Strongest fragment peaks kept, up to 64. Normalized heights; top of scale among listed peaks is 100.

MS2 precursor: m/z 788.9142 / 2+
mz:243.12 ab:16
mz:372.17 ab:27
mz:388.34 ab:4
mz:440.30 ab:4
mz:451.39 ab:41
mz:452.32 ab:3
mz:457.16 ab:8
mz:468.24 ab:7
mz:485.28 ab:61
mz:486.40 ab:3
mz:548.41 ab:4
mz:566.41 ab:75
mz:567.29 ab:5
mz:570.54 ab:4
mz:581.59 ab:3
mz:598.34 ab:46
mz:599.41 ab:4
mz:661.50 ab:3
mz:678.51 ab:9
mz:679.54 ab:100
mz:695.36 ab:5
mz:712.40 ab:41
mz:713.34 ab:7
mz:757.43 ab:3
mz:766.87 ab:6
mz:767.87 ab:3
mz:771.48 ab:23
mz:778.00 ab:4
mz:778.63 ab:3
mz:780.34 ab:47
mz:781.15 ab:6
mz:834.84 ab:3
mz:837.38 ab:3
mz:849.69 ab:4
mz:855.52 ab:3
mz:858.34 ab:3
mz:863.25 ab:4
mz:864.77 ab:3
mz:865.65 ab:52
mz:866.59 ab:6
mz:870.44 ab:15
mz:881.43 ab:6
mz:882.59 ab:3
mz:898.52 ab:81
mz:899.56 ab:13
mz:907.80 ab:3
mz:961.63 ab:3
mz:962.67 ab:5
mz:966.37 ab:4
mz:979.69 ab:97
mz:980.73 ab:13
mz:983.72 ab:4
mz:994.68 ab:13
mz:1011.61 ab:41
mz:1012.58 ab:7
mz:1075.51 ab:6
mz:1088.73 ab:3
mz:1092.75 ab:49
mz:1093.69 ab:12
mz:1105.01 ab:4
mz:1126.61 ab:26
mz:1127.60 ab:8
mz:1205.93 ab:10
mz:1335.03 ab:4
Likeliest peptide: (tmtpro)-YMIGEVQYGGR
Posterior probability: 0.45
Observed mass: 1575.814 Da
What each peak is: y6 at 679.54 | y8 at 865.65 | b1 at 468.24 | b3 at 712.40 | b5 at 898.52 | y6-18 at 661.50 | y9-17 at 961.63 | b2-18 at 581.59 | b6-18 at 979.69 | a1 at 440.30 | a5 at 870.44 | prec-18^2+ at 780.34 | b3 isotope at 713.34 | y8 isotope at 866.59 | b5 isotope at 899.56 | b6-18 isotope at 980.73

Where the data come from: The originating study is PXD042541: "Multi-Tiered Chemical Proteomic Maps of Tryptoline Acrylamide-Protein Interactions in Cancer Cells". Sample from Homo sapiens. Conditions of this sample: strain: Ramos; material: cells. For digestion, trypsin was used. MS2 fragmentation method: CID. Expect fragment mass errors of up to 0.5 m/z.